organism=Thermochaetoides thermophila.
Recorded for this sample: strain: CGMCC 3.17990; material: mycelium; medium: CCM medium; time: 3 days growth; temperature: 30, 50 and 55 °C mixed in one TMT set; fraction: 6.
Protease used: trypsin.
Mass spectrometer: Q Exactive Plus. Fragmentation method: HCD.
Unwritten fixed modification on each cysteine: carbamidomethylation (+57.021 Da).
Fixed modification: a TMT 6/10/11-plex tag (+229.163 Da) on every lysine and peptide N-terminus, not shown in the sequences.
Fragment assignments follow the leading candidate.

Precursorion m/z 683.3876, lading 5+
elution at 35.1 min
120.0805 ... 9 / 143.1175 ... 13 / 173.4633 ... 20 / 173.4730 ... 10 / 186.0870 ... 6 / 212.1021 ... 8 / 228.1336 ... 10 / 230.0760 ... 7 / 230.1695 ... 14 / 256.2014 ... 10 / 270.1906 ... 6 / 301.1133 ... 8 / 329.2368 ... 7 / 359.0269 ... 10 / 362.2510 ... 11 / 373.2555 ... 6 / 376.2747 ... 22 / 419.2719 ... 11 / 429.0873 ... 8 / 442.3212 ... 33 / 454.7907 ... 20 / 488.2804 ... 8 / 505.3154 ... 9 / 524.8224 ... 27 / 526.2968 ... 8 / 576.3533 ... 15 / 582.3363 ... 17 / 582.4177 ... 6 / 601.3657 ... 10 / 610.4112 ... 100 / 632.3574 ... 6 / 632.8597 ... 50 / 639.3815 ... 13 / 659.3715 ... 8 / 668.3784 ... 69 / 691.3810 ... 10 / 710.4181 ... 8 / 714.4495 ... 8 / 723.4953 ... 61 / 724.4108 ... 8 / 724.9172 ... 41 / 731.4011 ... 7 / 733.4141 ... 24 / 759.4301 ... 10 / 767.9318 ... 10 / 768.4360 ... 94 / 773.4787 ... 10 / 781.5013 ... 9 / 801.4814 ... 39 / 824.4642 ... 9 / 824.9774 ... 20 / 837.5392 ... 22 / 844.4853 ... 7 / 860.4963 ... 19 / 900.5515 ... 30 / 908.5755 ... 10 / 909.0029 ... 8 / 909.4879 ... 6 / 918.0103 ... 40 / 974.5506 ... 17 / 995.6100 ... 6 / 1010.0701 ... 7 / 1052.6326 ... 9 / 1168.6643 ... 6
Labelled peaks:
376.2747	y1
505.3154	y2
576.3533	y3
691.3810	y4
524.8224	y5^2+
582.3363	y6^2+
632.8597	y7^2+
668.3784	y8^2+
724.9172	y9^2+
768.4360	y10^2+
824.9774	y11^2+
860.4963	y12^2+
918.0103	y13^2+
974.5506	y14^2+
1010.0701	y15^2+
329.2368	b1
442.3212	b2
610.4112	b4
723.4953	b5
837.5392	b6
908.5755	b7
995.6100	b8
1052.6326	b9
659.3715	y8-18^2+
759.4301	y10-18^2+
909.0029	y13-18^2+
909.4879	y13-17^2+
582.4177	a4
186.0870	internal-NA
228.1336	internal-LN
230.0760	internal-DN
301.1133	internal-DNA
230.1695	cleaved tag
Call: VLPALNASGIDNALDALSLATDKDAEK [very high, 99%]
Modifications: only the fixed ones
Elemental formula: C141[13C]12H257N34[15N]3O49
Precursor mass error: -1.6 ppm
Share of listed intensity explained: 69%
Bonds covered: 23 of 26
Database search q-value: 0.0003
Taxon: Chaetomium thermophilum
Measured neutral mass: 3411.902 Da
Order taken from the database: P3-A4, I10-N12